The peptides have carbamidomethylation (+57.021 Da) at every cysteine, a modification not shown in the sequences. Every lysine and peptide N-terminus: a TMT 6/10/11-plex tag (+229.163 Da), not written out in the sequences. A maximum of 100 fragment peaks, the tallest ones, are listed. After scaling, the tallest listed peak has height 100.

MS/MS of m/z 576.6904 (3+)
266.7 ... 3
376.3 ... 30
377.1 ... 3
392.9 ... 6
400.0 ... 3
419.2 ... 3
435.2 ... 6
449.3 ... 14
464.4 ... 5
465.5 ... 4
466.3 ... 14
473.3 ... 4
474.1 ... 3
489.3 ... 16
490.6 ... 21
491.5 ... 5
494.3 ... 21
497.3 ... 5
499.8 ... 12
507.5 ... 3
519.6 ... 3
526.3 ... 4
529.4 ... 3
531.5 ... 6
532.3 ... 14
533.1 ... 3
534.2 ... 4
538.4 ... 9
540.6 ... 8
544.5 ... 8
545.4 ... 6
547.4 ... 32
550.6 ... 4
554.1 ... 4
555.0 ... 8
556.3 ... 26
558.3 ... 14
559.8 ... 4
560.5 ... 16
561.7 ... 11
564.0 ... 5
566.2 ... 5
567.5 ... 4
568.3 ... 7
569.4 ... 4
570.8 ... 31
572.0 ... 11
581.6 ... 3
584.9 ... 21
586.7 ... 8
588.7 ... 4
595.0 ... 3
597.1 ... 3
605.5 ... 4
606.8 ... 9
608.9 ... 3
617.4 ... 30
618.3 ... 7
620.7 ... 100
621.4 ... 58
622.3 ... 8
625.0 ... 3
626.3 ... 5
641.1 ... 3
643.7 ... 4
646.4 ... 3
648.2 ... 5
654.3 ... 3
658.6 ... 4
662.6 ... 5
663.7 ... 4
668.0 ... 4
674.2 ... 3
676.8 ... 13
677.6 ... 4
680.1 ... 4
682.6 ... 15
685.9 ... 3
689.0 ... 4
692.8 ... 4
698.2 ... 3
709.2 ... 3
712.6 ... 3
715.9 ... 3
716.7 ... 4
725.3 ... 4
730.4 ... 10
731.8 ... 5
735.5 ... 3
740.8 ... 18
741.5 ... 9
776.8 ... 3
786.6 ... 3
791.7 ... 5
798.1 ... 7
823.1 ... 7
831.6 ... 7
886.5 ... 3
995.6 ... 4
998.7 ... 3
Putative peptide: FLHGNVTLGALK 99%
PTMs: only the fixed ones
Formula: C75[13C]8H136N18[15N]2O19
Intensity explained: 42%
Bonds covered: 7 of 11
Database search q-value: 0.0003
Protein match: Ubiquitin-like protein 3 (UBL3, O95164)
Protein's organism: Homo sapiens
Stretches of unproven order: F1-N5
Annotation: 376.3 y1+ | 449.3 b6++ | 466.3 y7++ | 489.3 y2+ | 499.8 b7++ | 547.4 b8-H2O++ | 556.3 b8++ | 560.5 y3+ | 570.8 precursor-H2O+++ | 584.9 b9++ | 617.4 y4+ | 618.3 y4+ M+1 | 620.7 b10++ | 676.8 b11++ or y11++ | 730.4 y5+ | 831.6 y6+

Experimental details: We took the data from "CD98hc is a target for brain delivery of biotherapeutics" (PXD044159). The sample comes from Homo sapiens. Enzyme: trypsin. Instrument: Orbitrap Fusion (fragmentation by CID). Fragment tolerance: 0.5 m/z.